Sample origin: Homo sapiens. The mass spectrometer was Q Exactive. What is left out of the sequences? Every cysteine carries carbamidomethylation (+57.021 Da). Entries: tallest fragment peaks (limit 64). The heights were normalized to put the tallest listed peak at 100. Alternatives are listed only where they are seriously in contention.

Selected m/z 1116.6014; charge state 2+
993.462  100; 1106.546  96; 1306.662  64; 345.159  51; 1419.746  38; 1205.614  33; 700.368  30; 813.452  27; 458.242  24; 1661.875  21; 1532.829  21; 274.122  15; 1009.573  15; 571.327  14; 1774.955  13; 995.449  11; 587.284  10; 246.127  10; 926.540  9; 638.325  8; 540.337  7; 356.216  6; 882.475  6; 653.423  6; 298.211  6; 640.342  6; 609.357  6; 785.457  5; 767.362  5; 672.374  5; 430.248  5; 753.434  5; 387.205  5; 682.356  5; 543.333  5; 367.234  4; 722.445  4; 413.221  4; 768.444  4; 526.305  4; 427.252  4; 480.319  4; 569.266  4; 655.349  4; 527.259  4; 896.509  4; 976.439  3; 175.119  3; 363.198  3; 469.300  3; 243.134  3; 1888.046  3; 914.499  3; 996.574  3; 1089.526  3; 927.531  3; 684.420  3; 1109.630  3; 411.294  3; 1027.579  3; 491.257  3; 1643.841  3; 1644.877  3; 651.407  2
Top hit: CLALLELLTVLPEEFQTSR, 99%
Modified residues: only the fixed ones
Elemental formula: C100H166N24O31S
Intensity explained: 85%
Backbone bonds with an ion: 15 of 18
Protein match: Importin-13 (IPO13, O94829)
Residues: 163-181
Organism: Homo sapiens
Observed mass: 2231.188 Da
Order taken from the database: C1-L2, P12-E13, T17-S18
Ions assigned:
993.462  100 [y8]; 1106.546  96 [y9]; 1306.662  64 [y11]; 345.159  51 [b3]; 1419.746  38 [y12]; 1205.614  33 [y10]; 700.368  30 [b6]; 813.452  27 [b7]; 458.242  24 [b4]; 1661.875  21 [y14]; 1532.829  21 [y13]; 274.122  15 [b2]; 1009.573  15 [b9-18]; 571.327  14 [b5]; 1774.955  13 [y15]; 995.449  11 [?]; 587.284  10 [?]; 246.127  10 [a2]; 926.540  9 [b8]; 638.325  8 [y5]; 540.337  7 [?]; 356.216  6 [internal-LLE]; 882.475  6 [?]; 653.423  6 [?]; 298.211  6 [internal-LAL]; 640.342  6 [?]; 609.357  6 [?]; 785.457  5 [a7]; 767.362  5 [y6]; 672.374  5 [a6]; 430.248  5 [a4]; 753.434  5 [?]; 387.205  5 [?]; 682.356  5 [b6-18]; 543.333  5 [a5]; 367.234  4 [?]; 722.445  4 [?]; 413.221  4 [?]; 768.444  4 [?]; 526.305  4 [?]; 427.252  4 [internal-ALLE]; 480.319  4 [?]; 569.266  4 [?]; 655.349  4 [?]; 527.259  4 [?]; 896.509  4 [?]; 976.439  3 [y8-17]; 175.119  3 [y1]; 363.198  3 [y3]; 469.300  3 [internal-LLEL]; 243.134  3 [internal-LE]; 1888.046  3 [y16]; 914.499  3 [?]; 996.574  3 [?]; 1089.526  3 [y9-17]; 927.531  3 [b8 M+1]; 684.420  3 [?]; 1109.630  3 [?]; 411.294  3 [internal-LALL]; 1027.579  3 [b9]; 491.257  3 [y4]; 1643.841  3 [?]; 1644.877  3 [?]; 651.407  2 [?]